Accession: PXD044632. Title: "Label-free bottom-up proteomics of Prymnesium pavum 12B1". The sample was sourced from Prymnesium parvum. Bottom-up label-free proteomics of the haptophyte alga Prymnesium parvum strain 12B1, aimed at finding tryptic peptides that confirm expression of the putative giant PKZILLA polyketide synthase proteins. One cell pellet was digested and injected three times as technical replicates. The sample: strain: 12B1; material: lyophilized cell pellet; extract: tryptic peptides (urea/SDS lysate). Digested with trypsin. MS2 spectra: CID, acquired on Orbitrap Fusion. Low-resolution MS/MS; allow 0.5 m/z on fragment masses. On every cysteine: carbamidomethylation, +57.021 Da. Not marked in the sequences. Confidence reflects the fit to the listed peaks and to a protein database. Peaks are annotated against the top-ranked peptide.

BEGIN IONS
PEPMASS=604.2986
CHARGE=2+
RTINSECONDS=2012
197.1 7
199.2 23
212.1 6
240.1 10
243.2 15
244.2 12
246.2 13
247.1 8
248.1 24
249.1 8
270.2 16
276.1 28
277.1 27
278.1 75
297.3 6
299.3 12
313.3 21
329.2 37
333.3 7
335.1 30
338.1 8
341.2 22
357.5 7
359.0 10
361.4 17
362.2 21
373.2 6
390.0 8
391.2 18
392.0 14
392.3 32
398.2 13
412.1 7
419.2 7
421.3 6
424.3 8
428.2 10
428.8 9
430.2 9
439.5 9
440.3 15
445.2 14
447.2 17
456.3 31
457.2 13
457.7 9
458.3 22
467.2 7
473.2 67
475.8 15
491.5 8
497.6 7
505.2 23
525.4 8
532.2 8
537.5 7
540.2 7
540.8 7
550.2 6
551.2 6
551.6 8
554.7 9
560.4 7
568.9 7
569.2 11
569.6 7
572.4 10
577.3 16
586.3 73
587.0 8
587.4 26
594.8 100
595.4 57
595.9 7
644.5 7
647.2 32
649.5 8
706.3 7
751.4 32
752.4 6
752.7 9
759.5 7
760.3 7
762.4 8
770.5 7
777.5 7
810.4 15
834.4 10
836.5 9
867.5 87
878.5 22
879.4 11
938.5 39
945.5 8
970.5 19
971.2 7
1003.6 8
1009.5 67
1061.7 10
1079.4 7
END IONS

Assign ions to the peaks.
  246.2 y2 +VK
  361.4 y3 +D
  532.2 y5 +NG
  647.2 y6 +D
  810.4 y7 +Y
  867.5 y8 +G
  938.5 y9 +A
  1009.5 y10 +A
  505.2 y10^2
  199.2 b2 +VV
  270.2 b3 +A
  341.2 b4 +A
  398.2 b5 +G
  1061.7 b11
  945.5 b10-NH3
  313.3 a4
  762.4 a8
  594.8 parent-H2O^2

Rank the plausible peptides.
{"VVAAGYDNGDVK": 0.99}

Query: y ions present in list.
y2, y3, y5, y6, y7, y8, y9 and y10.